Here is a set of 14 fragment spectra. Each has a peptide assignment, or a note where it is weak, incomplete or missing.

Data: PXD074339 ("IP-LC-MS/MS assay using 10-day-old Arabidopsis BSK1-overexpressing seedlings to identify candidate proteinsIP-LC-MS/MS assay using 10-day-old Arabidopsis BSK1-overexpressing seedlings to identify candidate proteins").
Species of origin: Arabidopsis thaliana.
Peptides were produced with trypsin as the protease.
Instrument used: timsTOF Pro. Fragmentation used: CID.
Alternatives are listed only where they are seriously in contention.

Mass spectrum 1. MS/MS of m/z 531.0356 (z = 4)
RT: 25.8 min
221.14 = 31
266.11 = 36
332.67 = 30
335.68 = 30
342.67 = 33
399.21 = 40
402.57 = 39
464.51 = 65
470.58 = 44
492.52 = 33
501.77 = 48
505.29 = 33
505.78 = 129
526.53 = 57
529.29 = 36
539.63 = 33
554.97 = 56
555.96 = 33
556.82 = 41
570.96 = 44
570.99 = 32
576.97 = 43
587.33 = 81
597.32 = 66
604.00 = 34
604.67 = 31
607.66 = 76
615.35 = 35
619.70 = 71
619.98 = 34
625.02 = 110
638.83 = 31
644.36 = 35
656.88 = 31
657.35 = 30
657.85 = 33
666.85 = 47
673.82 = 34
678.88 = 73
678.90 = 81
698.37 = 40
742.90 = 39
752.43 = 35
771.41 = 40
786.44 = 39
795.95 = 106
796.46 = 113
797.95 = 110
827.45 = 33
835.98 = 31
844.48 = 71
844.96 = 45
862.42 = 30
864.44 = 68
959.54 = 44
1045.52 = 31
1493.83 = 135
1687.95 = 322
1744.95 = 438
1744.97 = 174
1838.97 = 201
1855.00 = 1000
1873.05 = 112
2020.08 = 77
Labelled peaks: y7 = 959.54, y11(2+) = 678.88, y12 = 1493.83, y13(2+) = 795.95, y14 = 1687.95, y14(2+) = 844.48, y15 = 1744.95, y16 = 1873.05, y16(3+) = 625.02, y17 = 2020.08, y17(4+) = 505.78, y5-NH3 = 657.35, y16-H2O = 1855.00, b10-H2O = 1045.52, p-H2O(4+) = 526.53, y13(2+) iso1 = 796.46
Best candidate: TFQGPPHGIQVERDK[Carbamidomethyl]LNK (prob. 20%) or TFQGPPHGIQVE[Carbamidomethyl]RDKLNK (prob. 10%) or TFQGPPHGIQVERD[Carbamidomethyl]KLNK (prob. 5%) or another sequence or form (prob. 65%)
Same sequence; the site is what is uncertain.

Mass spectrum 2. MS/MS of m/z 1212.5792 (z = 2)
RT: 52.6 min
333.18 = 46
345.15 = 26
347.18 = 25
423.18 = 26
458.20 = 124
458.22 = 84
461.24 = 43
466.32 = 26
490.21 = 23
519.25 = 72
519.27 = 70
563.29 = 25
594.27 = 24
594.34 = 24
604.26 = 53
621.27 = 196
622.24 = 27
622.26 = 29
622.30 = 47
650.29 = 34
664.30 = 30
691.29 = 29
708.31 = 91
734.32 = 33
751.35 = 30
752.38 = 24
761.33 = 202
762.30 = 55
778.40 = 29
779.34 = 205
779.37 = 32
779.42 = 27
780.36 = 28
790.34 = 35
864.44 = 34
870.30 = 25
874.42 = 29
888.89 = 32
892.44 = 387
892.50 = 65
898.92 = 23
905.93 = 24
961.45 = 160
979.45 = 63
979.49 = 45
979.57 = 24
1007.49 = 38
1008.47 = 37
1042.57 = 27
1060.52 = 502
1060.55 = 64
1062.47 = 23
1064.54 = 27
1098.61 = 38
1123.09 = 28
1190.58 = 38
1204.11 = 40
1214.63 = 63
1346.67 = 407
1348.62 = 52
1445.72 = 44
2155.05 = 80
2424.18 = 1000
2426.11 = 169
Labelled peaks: y3 = 333.18, y4 = 519.25, y5 = 650.29, y8 = 1007.49, y11 = 1346.67, y12 = 1445.72, b4 = 458.20, b5 = 621.27, b6 = 708.31, b7 = 779.34, b8 = 892.44, b9 = 979.45, b7-H2O = 761.33, b7-NH3 = 762.30, b8-H2O = 874.42, b9-H2O = 961.45, b10-H2O = 1060.52, a7 = 751.35, p = 2424.18
Best candidate: [Carbamidomethyl]-GSQQYSALSVPELTQQMWDAK (prob. 40%) or another sequence or form (prob. 60%)

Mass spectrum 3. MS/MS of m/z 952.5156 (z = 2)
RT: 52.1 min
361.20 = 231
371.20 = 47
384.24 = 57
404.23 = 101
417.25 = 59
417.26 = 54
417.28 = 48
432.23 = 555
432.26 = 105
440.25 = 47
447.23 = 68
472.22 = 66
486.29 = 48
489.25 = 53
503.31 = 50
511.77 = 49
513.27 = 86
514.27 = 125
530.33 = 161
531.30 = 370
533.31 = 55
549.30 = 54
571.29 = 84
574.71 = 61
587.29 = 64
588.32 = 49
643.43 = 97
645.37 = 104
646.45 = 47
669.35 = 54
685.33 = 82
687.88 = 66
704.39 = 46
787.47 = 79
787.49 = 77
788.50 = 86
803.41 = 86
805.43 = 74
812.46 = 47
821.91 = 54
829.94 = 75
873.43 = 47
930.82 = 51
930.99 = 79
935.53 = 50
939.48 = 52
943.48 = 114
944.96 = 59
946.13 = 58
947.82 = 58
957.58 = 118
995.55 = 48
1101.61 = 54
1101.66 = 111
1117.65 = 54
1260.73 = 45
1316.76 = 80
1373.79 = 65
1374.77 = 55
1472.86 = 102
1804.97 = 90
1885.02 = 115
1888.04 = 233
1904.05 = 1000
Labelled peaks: y3 = 417.25, y4 = 530.33, y5 = 643.43, y7 = 787.47, y9 = 957.58, y11 = 1101.61, y19 = 1804.97, b4 = 432.23, b5 = 531.30, b6 = 588.32, b9 = 803.41, b5-NH3 = 514.27, b6-NH3 = 571.29, b8-NH3 = 685.33, a4 = 404.23
Best candidate: VFNAVGGGTGSGLGSLLLER (prob. 90%)

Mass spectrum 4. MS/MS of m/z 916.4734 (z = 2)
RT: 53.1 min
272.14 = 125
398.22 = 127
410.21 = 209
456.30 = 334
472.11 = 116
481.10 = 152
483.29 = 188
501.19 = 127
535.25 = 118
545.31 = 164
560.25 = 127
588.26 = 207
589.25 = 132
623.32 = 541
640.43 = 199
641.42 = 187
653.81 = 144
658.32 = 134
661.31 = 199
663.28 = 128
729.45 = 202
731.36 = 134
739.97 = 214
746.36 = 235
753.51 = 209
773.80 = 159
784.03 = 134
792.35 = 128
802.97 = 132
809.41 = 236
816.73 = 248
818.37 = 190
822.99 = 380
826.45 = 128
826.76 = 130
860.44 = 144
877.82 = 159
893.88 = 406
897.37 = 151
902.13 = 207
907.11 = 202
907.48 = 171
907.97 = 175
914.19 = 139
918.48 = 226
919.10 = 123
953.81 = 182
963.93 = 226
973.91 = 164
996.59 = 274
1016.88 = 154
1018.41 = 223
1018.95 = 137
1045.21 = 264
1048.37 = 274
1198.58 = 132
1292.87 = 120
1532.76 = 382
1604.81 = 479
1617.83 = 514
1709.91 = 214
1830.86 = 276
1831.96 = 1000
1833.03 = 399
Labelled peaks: y4 = 456.30, y6 = 640.43, y7 = 753.51, y9 = 996.59, b6 = 588.26, b14 = 1532.76, b8-H2O = 818.37, a6 = 560.25, p-H2O(2+) = 907.48, p-NH3(2+) = 907.97, p = 1831.96
Best candidate: AGGEC[Carbamidomethyl]LTFDQLALRAPL (prob. 45%) or another sequence or form (prob. 55%)

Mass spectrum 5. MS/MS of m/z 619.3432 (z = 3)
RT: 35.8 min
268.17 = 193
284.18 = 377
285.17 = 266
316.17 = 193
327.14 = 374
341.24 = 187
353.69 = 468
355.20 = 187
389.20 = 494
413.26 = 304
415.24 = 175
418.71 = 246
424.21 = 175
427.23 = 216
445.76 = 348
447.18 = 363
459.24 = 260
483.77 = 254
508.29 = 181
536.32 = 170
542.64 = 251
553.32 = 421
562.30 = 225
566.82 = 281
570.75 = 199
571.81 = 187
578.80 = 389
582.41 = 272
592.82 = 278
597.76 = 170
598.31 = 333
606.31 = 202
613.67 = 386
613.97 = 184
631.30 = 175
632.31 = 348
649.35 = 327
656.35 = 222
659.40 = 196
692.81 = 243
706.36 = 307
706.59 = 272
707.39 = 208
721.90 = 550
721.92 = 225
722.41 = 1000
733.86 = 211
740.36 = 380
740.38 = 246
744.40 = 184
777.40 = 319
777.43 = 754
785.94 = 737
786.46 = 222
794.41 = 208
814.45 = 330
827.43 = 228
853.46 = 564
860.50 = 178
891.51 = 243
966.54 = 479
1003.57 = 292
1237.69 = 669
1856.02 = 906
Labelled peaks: y6 = 706.36, y6(2+) = 353.69, y7 = 777.40, y7(2+) = 389.20, y9 = 1003.57, y13(2+) = 721.90, y14(2+) = 785.94, b6 = 740.36, b7 = 853.46, b7(2+) = 427.23, b8 = 966.54, b8(2+) = 483.77, y14-NH3(2+) = 777.43, b7-NH3(2+) = 418.71, b10-H2O(2+) = 566.82, p-NH3(3+) = 613.67, p = 1856.02
Best candidate: [Carbamidomethyl]-DLKPDNLLIAHDGHIK (prob. 15%) or D[Carbamidomethyl]LKPDNLLIAHDGHIK (prob. 15%) or DLK[Carbamidomethyl]PDNLLIAHDGHIK (prob. 5%) or another sequence or form (prob. 65%)
Same sequence; the site is what is uncertain.

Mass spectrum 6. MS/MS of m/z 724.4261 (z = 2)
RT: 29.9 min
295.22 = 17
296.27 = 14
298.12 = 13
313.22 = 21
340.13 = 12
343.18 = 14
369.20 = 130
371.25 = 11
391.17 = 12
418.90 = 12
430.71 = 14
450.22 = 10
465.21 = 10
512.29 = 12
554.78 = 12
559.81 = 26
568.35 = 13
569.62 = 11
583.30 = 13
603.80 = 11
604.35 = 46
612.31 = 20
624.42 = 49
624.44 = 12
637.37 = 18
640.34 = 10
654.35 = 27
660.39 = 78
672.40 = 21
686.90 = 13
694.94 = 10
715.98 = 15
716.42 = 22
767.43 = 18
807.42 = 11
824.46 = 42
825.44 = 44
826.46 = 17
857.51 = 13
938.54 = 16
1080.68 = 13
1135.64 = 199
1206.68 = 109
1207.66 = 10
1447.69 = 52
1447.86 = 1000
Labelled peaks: y2 = 369.20, y4 = 583.30, y5 = 654.35, y6 = 767.43, y7 = 824.46, y10 = 1135.64, y11 = 1206.68, y12(2+) = 660.39, b3 = 313.22, b6 = 624.42, b12(2+) = 637.37, y7-NH3 = 807.42, y10-NH3(2+) = 559.81, b3-H2O = 295.22, p = 1447.86
Best candidate: KLAPTIGIAVDH[Carbamidomethyl]R (prob. 90%)

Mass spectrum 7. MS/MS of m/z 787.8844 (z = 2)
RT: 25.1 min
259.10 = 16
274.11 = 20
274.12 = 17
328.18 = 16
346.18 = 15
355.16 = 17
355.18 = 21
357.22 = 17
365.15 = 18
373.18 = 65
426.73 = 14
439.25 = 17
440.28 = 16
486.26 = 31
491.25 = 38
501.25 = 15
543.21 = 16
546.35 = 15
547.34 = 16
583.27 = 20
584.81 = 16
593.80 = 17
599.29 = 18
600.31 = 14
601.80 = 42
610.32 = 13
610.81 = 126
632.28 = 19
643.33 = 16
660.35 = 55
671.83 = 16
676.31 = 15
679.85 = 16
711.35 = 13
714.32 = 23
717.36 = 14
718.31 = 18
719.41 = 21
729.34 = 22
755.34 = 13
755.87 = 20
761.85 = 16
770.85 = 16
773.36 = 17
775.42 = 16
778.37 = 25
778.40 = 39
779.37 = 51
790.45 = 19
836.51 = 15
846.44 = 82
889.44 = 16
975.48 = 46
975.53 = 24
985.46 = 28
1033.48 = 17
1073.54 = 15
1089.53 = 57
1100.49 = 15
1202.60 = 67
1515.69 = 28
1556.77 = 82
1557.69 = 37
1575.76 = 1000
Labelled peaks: y4 = 491.25, y7 = 846.44, y8 = 975.48, y9 = 1089.53, y10 = 1202.60, y10(2+) = 601.80, y12(2+) = 679.85, b3 = 274.11, b4 = 373.18, b5 = 486.26, b6 = 600.31, b7 = 729.34, b4-H2O = 355.16, b6-NH3 = 583.27, b7-H2O = 711.35, p-NH3(2+) = 779.37, int(SGVI) = 357.22
Best candidate: ESGVINEQNLAE[Carbamidomethyl]SK (prob. 30%) or ESGVINEQNIAE[Carbamidomethyl]SK (prob. 30%) or ESGVINEQNLAESK[Carbamidomethyl] (prob. 10%) or another sequence or form (prob. 30%)

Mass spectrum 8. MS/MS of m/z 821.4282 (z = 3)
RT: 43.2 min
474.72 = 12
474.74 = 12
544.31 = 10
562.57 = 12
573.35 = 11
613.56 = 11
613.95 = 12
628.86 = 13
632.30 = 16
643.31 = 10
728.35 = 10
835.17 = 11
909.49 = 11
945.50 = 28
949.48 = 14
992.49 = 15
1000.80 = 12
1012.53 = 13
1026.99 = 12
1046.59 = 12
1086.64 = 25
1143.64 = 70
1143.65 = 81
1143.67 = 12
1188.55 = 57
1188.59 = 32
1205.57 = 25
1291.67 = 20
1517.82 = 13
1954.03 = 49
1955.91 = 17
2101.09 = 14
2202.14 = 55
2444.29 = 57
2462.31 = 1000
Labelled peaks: y8 = 1046.59, y9 = 1143.64, y10(2+) = 628.86, y12 = 1517.82, y16 = 1954.03, y17 = 2101.09, y18 = 2202.14, b8 = 945.50, b10-H2O = 1188.55, p = 2462.31
Best candidate: LFTFHADIC[Carbamidomethyl]TLPDTEK[Carbamidomethyl]QIKK (prob. 15%) or LFTFHADIC[Carbamidomethyl]TLPDTEKQIK[Carbamidomethyl]K (prob. 15%) or LFTFHADIC[Carbamidomethyl]TLPDTE[Carbamidomethyl]KQIKK (prob. 5%) or another sequence or form (prob. 65%)
Same sequence; the site is what is uncertain.

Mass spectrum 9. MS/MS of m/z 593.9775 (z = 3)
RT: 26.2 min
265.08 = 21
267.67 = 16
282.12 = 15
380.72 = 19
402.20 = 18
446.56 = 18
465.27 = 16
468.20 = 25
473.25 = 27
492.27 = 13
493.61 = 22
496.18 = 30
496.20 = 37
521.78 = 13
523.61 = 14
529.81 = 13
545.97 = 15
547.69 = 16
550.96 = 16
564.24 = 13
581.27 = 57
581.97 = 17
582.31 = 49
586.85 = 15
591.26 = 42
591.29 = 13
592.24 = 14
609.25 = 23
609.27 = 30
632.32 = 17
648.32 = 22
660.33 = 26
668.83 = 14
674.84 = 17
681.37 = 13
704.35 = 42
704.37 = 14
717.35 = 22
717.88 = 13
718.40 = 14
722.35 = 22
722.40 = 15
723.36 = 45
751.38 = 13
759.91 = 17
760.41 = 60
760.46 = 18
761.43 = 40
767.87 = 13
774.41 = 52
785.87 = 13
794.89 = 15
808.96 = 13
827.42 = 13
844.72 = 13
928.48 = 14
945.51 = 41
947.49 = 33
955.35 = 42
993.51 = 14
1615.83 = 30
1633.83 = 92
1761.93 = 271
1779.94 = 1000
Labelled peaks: y6 = 760.41, y6(2+) = 380.72, y8 = 945.51, y8(2+) = 473.25, b4 = 496.18, b5 = 609.25, b6 = 722.35, b11(2+) = 668.83, b12(2+) = 717.35, b14 = 1633.83, y8-NH3 = 928.48, y13-H2O(2+) = 759.91, b5-H2O = 591.26, b6-H2O = 704.35, b14-H2O = 1615.83, a5 = 581.27, p = 1779.94
Best candidate: [Carbamidomethyl]-EGDHIIIGQC[Carbamidomethyl]RPLSK (prob. 25%) or [Carbamidomethyl]-EGDHLIIGQC[Carbamidomethyl]RPLSK (prob. 25%) or EGDH[Carbamidomethyl]IIIGQC[Carbamidomethyl]RPLSK (prob. 15%) or another sequence or form (prob. 35%)

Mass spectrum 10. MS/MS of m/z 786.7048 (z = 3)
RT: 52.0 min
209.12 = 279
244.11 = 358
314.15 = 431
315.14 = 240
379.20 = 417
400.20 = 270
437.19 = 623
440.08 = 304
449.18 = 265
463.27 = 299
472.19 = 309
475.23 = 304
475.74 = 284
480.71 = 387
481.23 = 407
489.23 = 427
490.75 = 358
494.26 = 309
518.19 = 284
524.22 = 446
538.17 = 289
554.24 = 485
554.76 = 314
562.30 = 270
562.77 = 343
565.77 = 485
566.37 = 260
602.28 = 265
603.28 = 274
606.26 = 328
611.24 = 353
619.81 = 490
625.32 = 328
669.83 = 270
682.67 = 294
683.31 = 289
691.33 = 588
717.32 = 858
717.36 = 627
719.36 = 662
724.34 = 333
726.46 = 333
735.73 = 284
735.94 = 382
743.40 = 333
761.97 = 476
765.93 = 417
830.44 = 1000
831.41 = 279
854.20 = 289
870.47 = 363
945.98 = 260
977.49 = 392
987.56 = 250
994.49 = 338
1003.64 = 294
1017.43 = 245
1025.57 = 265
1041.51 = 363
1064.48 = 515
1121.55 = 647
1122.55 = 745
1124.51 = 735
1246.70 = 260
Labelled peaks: y5 = 717.32, y7 = 977.49, y9 = 1121.55, y18(2+) = 1122.55, b5 = 606.26, b8(2+) = 489.23, b9 = 1124.51, b12(2+) = 691.33, b4-NH3 = 518.19, b8-NH3(2+) = 480.71, b9-NH3(2+) = 554.24
Best candidate: NYQEAK[Carbamidomethyl]DAFLGSFLYEYSR (prob. 30%) or NYQEAKD[Carbamidomethyl]AFLGSFLYEYSR (prob. 10%) or another sequence or form (prob. 60%)
Same sequence; the site is what is uncertain.

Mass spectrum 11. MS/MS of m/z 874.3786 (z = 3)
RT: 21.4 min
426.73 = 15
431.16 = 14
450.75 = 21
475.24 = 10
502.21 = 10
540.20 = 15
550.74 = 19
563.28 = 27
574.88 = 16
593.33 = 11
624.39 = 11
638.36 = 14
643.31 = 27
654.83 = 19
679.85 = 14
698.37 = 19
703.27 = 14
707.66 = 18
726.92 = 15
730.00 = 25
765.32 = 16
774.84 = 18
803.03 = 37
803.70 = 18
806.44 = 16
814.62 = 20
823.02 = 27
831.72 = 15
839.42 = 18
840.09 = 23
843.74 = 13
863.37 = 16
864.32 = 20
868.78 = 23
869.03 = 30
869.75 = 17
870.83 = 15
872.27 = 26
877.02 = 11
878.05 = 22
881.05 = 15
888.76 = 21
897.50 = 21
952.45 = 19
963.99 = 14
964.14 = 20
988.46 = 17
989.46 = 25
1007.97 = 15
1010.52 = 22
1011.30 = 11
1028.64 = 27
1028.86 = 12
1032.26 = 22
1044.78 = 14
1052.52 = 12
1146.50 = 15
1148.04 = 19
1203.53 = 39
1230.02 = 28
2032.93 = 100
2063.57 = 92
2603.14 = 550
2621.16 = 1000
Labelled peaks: y6 = 624.39, y20(2+) = 988.46, y21 = 2032.93, y24(2+) = 1146.50, y26(2+) = 1203.53, b9 = 703.27, y21-H2O(2+) = 1007.97
Best candidate: QSGGGN[Deamidated]SGGGGGGGRPC[Carbamidomethyl]YSC[Carbamidomethyl]GEVGHLAK (prob. 55%) or another sequence or form (prob. 45%)

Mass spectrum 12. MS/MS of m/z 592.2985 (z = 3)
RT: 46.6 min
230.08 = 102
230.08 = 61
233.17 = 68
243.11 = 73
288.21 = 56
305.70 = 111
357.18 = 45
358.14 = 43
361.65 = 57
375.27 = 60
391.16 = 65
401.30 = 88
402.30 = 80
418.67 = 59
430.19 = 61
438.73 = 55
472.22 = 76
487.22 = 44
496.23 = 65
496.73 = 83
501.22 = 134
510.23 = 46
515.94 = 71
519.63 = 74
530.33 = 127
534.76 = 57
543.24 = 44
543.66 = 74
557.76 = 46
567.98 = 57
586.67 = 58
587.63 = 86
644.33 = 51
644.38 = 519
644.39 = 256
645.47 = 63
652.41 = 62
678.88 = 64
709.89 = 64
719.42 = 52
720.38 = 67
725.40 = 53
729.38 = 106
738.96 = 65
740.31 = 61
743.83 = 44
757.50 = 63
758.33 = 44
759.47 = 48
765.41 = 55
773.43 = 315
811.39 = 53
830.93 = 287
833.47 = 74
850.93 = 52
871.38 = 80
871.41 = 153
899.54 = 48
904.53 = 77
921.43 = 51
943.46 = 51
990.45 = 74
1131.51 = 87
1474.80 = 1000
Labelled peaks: y4 = 530.33, y5 = 644.38, y7 = 904.53, y12 = 1474.80, y13(2+) = 773.43, y13(3+) = 515.94, y14(2+) = 830.93, b3 = 230.08, b5 = 358.14, b9 = 871.38, b11 = 1131.51, y12-NH3(2+) = 729.38, y15-NH3(2+) = 850.93, b8-NH3 = 740.31, b11-NH3(2+) = 557.76, int(AGN) = 243.11, int(ENF) = 391.16
Best candidate: GGDAGNRENFINELIR (prob. 85%) or another sequence or form (prob. 15%)

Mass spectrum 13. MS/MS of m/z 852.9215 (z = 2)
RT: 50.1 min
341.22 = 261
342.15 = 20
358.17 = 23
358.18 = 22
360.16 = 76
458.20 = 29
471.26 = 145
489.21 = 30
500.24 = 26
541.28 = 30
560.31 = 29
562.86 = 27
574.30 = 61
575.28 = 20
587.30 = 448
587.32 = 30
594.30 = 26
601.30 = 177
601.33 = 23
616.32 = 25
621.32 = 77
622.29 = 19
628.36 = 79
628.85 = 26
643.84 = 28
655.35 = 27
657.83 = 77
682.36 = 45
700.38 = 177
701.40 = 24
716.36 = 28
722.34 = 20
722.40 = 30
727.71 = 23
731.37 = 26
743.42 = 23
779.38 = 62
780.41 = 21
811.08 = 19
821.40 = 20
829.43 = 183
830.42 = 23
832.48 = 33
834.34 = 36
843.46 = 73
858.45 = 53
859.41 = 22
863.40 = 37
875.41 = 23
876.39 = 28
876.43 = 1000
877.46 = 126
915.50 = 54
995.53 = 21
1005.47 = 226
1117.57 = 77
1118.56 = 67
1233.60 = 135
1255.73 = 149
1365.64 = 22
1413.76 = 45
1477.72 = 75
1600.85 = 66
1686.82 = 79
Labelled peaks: y6 = 722.34, y7 = 779.38, y8 = 876.43, y9 = 1005.47, y10 = 1118.56, y11 = 1233.60, y13 = 1477.72, b3 = 341.22, b5 = 587.30, b6 = 700.38, b7 = 829.43, y8-NH3 = 859.41, b6-H2O = 682.36, int(LMD) = 360.16
Best candidate: [Carbamidomethyl]-AVLMDLEPGTMDSLR (prob. 35%) or [Carbamidomethyl]-AVLMDLEPGTMDSIR (prob. 35%) or another sequence or form (prob. 30%)
I/L variants: identical fragment masses.

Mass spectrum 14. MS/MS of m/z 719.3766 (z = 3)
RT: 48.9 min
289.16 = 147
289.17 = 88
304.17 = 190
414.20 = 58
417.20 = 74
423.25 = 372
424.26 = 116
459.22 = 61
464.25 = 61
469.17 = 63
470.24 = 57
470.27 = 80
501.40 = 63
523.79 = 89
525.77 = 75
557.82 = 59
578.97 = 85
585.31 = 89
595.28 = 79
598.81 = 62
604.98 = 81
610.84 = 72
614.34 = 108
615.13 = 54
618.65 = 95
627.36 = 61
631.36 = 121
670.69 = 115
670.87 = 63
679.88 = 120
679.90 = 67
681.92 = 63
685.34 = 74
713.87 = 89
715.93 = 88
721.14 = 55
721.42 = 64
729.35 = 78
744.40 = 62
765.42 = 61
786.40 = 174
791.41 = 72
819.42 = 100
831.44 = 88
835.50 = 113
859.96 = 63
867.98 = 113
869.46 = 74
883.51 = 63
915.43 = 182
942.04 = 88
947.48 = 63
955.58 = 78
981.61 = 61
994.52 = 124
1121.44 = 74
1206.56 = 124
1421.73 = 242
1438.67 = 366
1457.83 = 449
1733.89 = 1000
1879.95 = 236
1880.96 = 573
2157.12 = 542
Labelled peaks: y2 = 289.16, y5 = 631.36, y7 = 831.44, y8 = 994.52, y15 = 1733.89, y16 = 1880.96, b3 = 423.25, y5-NH3 = 614.34
Best candidate: FKFPVDSVELYAEKVN[Deamidated]NR (prob. 40%) or another sequence or form (prob. 60%)